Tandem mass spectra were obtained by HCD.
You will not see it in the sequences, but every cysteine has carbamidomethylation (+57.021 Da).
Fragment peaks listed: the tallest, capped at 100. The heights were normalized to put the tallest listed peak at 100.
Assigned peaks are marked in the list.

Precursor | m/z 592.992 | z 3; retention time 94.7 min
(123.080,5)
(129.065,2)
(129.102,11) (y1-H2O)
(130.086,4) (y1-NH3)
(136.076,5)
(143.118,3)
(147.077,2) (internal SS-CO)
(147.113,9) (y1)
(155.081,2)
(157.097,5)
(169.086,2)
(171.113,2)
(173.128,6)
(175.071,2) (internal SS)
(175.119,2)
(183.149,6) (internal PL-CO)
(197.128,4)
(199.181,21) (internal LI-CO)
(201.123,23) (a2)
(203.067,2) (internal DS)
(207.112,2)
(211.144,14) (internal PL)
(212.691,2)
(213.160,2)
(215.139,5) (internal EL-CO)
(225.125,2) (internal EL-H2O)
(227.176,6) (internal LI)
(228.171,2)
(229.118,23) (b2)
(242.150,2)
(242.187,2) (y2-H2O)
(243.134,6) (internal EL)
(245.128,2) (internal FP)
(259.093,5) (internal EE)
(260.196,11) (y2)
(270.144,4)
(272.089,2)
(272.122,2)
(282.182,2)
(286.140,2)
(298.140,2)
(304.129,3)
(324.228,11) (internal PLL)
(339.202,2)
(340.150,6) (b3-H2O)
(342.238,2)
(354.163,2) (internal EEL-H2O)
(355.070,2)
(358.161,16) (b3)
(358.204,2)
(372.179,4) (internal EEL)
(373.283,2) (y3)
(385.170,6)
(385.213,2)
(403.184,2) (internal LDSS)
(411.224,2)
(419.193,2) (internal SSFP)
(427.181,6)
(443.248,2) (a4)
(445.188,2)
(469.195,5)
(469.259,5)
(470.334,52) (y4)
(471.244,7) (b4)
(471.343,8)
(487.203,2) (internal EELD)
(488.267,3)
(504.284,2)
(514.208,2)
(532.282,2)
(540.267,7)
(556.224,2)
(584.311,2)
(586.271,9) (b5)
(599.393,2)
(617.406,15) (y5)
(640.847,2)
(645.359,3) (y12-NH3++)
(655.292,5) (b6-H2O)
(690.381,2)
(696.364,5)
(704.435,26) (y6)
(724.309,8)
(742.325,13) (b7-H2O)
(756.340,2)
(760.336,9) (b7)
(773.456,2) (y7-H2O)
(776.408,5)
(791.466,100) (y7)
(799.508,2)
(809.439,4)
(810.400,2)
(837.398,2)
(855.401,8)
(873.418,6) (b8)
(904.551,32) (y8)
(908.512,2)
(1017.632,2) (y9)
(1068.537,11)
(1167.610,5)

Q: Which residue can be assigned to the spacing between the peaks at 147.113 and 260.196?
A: Observed difference: 113.083. Matching residue: leucine or isoleucine (L/I). Residue mass: 113.084.

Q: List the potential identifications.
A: VEELDSSLISSFPLLK
ID confidence: 0.99

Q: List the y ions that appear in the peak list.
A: y1, y2, y3, y4, y5, y6, y7, y8 and y9.

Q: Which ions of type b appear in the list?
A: b2, b3, b4, b5, b7 and b8.